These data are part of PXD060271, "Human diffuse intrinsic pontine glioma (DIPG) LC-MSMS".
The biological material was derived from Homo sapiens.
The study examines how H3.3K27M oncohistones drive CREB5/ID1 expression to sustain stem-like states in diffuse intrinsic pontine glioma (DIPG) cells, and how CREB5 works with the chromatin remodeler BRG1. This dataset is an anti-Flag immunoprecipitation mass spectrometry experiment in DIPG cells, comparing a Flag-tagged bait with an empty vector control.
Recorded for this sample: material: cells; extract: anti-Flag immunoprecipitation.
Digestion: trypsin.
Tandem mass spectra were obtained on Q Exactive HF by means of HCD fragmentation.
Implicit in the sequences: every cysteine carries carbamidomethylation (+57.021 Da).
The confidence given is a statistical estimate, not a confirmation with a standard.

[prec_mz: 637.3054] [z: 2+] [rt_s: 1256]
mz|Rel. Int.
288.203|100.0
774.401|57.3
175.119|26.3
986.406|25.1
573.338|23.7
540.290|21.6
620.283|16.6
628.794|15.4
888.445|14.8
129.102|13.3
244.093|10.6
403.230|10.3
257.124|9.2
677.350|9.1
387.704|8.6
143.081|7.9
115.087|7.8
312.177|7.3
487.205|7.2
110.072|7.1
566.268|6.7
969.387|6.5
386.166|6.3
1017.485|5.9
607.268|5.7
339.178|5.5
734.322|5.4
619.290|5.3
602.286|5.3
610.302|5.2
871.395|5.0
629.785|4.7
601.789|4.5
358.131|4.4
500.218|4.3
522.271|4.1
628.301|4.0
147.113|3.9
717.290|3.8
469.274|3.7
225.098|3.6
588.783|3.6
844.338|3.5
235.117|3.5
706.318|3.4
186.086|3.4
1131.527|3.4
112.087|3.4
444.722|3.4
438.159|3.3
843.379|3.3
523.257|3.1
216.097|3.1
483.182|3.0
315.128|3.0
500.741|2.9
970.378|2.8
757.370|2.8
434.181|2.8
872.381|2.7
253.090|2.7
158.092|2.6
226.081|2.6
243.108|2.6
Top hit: AANENPHHDIR
P(correct): 0.99
Alternatives: none found
Modifications: none
Molecular formula: C52H80N20O18
Theoretical neutral mass: 1272.5959 Da
Share of listed intensity explained: 75%
Bonds covered: 10 of 10
Taxon: Homo sapiens
Precursor neutral mass: 1272.596 Da
Order taken from the database: none
Fragment ions: 110.07 (Imm-H); 112.09 (Imm-R-NH3); 115.09 (a2); 143.08 (b2); 158.09 (y1-NH3); 175.12 (y1); 186.09 (internal AN); 216.10 (internal NE-CO); 226.08 (internal NE-H2O); 235.12 (internal PH); 244.09 (internal NE); 257.12 (b3); 288.20 (y2); 315.13 (internal ANE); 339.18 (y5++); 386.17 (b4); 387.70 (y6++); 403.23 (y3); 444.72 (y7++); 483.18 (b5-NH3); 487.21 (internal PHHD); 523.26 (y4-NH3); 540.29 (y4); 566.27 (y9++); 601.79 (y10++); 602.29 (y10++ isotope); 628.30 (prec-H2O++); 628.79 (prec-NH3++); 677.35 (y5); 717.29 (b7-NH3); 734.32 (b7); 757.37 (y6-NH3); 774.40 (y6); 888.45 (y7); 969.39 (b9-NH3); 986.41 (b9); 1017.49 (y8); 1131.53 (y9)